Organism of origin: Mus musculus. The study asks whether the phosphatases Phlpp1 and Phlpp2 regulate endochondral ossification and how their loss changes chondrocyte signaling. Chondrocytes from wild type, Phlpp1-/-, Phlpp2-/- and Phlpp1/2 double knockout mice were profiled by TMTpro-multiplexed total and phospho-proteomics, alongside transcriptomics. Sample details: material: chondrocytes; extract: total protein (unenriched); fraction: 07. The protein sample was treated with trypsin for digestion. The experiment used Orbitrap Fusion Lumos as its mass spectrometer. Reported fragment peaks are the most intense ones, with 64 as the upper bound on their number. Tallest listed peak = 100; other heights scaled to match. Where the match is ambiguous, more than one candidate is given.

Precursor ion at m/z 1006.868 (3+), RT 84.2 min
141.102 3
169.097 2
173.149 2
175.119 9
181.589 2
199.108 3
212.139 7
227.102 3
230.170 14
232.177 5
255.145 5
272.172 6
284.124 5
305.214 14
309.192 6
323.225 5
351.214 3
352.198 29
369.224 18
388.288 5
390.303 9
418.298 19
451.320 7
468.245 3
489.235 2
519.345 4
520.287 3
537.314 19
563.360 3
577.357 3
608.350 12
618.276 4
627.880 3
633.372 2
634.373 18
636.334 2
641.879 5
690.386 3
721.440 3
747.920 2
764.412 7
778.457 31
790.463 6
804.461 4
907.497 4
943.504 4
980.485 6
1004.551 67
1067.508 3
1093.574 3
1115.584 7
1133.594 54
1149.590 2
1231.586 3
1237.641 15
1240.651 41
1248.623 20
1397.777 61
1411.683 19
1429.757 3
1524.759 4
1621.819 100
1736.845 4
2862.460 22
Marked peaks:
175.119: y1 +R
272.172: y2 +P
369.224: y3 +P
537.314: y5 +PA
608.350: y6 +A
721.440: y7 +L
778.457: y8 +G
907.497: y9 +E
1004.551: y10 +P
1133.594: y11 +E
1248.623: y12 +D
1411.683: y13 +Y
1524.759: y14 +I
1621.819: y15 +P
1736.845: y16 +D
418.298: b1 +(+304.21)-L
519.345: b2 +T
634.373: b3 +D
577.357: b5++ +SK(+304.21)
641.879: b6++ +E
1397.777: b7 +D
747.920: b8++ +P
804.461: b9++ +I
943.504: b11++ +YD
1149.590: b15++
255.145: y2-NH3
351.214: y3-H2O
352.198: y3-NH3
520.287: y5-NH3
1115.584: y11-H2O
1231.586: y12-NH3
633.372: b6-NH3++
690.386: b7-H2O++
390.303: a1
141.102: int AP-CO
169.097: int AP
199.108: int EP-CO
227.102: int EP
284.124: int PEG
468.245: int PEGLA
489.235: int DPIY
618.276: int PIYDE
764.412: int DSK(+304.21)E
305.214: tag ion
Matches:
1. (+304.21)-LTDSK(+304.21)EDPIYDEPEGLAPAPPR [confident]
Chemical formula: C122[13C]14H214N28[15N]4O44 | Intensity explained: 79% | Bond coverage: 19 of 21 | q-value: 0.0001 | Protein: Docking protein 1 (Dok1, P97465) | Organism: Mus musculus | Measured neutral mass: 3017.582 Da | Stretches of unproven order: S4-K5, P18-A19